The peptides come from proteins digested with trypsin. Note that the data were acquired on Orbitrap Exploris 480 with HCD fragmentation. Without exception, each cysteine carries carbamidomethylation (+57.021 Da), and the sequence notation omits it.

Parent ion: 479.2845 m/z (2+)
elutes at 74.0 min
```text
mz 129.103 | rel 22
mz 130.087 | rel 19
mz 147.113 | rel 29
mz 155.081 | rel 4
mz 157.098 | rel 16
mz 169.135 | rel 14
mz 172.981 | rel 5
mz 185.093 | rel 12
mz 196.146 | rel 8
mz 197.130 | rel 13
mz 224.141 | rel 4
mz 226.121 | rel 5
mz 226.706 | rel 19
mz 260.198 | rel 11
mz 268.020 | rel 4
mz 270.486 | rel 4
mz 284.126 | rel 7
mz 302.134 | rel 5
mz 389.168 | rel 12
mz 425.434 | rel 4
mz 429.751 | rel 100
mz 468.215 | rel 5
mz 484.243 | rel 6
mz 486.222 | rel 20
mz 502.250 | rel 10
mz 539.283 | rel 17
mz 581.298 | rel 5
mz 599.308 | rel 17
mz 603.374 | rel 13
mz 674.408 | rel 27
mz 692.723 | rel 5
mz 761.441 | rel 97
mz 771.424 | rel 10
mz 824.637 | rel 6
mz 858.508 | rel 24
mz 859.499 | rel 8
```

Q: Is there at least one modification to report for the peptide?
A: No modifications to list.

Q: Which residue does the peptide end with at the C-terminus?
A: The residue is lysine (K).

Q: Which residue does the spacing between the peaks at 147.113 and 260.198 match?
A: The spacing comes out at 113.085. That corresponds to leucine or isoleucine (L/I), residue mass 113.084.

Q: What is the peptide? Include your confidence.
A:
1) VPSATEIIK (99%)

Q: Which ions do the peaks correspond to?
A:
  129.103 y1-H2O+
  130.087 y1-NH3+
  147.113 y1+
  157.098 int PS-CO
  169.135 a2+
  185.093 int PS
  197.130 b2+
  260.198 y2+
  284.126 int ATE-H2O
  302.134 int ATE
  389.168 int SATE
  429.751 y8++
  486.222 int PSATE
  599.308 int PSATEI
  603.374 y5+
  674.408 y6+
  761.441 y7+